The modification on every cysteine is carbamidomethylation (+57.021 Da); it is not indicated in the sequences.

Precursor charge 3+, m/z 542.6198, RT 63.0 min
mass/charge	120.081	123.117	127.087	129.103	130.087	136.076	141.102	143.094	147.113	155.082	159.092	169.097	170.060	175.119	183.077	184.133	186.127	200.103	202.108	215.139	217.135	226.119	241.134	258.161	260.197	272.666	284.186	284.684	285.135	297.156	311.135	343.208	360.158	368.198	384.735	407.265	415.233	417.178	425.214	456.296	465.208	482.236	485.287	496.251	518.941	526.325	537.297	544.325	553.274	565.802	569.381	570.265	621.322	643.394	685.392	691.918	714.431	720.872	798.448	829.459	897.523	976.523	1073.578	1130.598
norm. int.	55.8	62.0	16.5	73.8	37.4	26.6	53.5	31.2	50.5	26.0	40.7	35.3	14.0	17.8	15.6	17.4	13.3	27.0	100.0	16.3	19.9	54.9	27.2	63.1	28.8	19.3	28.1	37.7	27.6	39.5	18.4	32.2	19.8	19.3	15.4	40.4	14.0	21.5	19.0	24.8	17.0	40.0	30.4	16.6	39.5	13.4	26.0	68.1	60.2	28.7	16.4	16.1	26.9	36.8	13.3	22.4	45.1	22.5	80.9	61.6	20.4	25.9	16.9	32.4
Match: APQAQGPFDAVHFLK (high, 98%)
Mods: none | Chemical formula: C76H112N20O20 | Monoisotopic mass: 1624.8362 Da | Error: +0.9 ppm | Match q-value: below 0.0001 | Source protein: Mitochondrial carrier family (Esi_0143_0002, D7FKA9) | Location: 2-16 | Species: Ectocarpus siliculosus | Observed mass: 1624.838 Da | Order taken from the database: none
Ions assigned: 129.103: y1-H2O, 544.325: y4, 829.459: y7, 553.274: b6, 120.081: F immonium, 226.119: PQ internal, 141.102: a2, 147.113: y1, 714.431: y6, 407.265: y3, 482.236: PQAQG internal, 518.941: y14+++, 297.156: b3, 130.087: y1-NH3, 643.394: y5, 169.097: b2, 1130.598: y10, 260.197: y2, 565.802: y10++, 285.135: HF internal, 200.103: QA internal, 621.322: y11-NH3++, 155.082: GP internal, 537.297: y9++, 976.523: y8, 720.872: y13-NH3++, 417.178: GPFD internal, 360.158: PFD internal, 368.198: b4, 272.666: y4++, 425.214: PQAQ internal, 1073.578: y9, 496.251: b5, 127.087: GP-CO internal, 415.233: y7++

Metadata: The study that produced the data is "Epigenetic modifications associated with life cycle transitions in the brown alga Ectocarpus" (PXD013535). Organism of origin: Ectocarpus siliculosus. Sample details: strain: Ec32; material: histones from isolated nuclei; extract: acid-extracted histones, SDS-PAGE gel band, protease digest. For digestion, trypsin was used. MS instrument: Q Exactive HF-X | fragmentation: HCD.